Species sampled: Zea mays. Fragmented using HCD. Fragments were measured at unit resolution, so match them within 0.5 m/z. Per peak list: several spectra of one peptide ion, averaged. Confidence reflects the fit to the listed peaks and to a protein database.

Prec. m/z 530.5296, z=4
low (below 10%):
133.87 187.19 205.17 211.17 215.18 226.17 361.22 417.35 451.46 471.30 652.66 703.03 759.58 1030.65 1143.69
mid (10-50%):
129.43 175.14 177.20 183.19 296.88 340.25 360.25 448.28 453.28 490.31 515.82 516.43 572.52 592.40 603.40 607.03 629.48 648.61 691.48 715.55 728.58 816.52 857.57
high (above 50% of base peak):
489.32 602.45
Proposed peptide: DKPNHVPIELC[Carbamidomethyl]TLLEGQR [0.99]
Formula: C91H151N27O29S
Bonds covered: 11 of 17
Ions assigned:
  175.14 y1 +R
  360.25 y3 +GQ
  489.32 y4 +E
  602.45 y5 +L
  715.55 y6 +L
  816.52 y7 +T
  592.40 b5
  296.88 b5++
  691.48 b6 +V
  451.46 b8++ +PI
  1030.65 b9 +E
  515.82 b9++
  1143.69 b10 +L
  572.52 b10++
  652.66 b11++ +C[Carbamidomethyl]
  703.03 b12++ +T
  759.58 b13++ +L
  471.30 y4-H2O
  226.17 b2-H2O
  361.22 y3 iso1
  490.31 y4 iso1
  603.40 y5 iso1